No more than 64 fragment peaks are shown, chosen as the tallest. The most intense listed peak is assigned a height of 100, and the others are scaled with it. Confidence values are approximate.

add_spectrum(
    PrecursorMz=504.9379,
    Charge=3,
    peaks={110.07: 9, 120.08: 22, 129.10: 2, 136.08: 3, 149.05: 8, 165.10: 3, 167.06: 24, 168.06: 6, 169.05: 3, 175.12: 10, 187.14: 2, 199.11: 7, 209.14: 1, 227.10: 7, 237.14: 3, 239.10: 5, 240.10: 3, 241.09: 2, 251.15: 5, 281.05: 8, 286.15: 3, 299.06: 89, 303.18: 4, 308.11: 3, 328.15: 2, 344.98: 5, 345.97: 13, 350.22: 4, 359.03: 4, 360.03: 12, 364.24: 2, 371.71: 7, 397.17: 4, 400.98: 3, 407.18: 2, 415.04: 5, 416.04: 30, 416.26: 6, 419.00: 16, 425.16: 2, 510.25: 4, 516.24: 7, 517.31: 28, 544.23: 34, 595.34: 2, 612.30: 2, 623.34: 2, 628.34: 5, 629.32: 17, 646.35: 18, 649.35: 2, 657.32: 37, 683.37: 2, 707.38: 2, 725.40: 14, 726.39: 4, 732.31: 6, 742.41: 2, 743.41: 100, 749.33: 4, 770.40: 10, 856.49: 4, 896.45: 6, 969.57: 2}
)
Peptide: FC(cam)VHLIPETLQR
Probability correct: 99%
Formula: C68H109N19O18S | Intensity explained: 58% | Bond coverage: 11 of 11 | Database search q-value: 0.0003 | Measured neutral mass: 1511.792 Da | Order not shown by the fragments: none
Fragment annotation: immonium H 110.07; immonium F 120.08; y1 175.12; int. PE-CO 199.11; int. VH-CO 209.14; int. PE 227.10; int. VH 237.14; int. HL 251.15; y2-NH3 286.15; y2 303.18; b2 308.11; int. PET 328.15; int. VHL 350.22; int. HLI 364.24; int. C(cam)VH 397.17; b3 407.18; y3 416.26; int. C(cam)VHL 510.25; a4 516.24; y4 517.31; b4 544.23; y5-H2O 628.34; y5-NH3 629.32; y5 646.35; b5 657.32; y11²⁺ 683.37; y6-H2O 725.40; y6-NH3 726.39; a6 742.41; y6 743.41; b6 770.40; y7 856.49; y8 969.57

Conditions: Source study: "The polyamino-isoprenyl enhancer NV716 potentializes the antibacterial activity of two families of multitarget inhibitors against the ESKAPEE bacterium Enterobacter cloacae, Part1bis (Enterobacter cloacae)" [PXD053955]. The sample was taken from Enterobacter cloacae. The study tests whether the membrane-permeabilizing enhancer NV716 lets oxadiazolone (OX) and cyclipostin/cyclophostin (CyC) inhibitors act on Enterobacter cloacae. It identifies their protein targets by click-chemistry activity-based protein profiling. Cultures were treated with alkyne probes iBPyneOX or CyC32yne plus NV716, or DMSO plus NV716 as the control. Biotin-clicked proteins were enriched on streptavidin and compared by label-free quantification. Conditions of this sample: strain: ATCC 23355; material: cell lysate; extract: streptavidin enrichment of click-labelled proteins. Cleavage enzyme: trypsin. Measurements were performed with Q Exactive Plus as the instrument. Where isotope peaks gave a fragment's charge, it was converted to its singly charged m/z.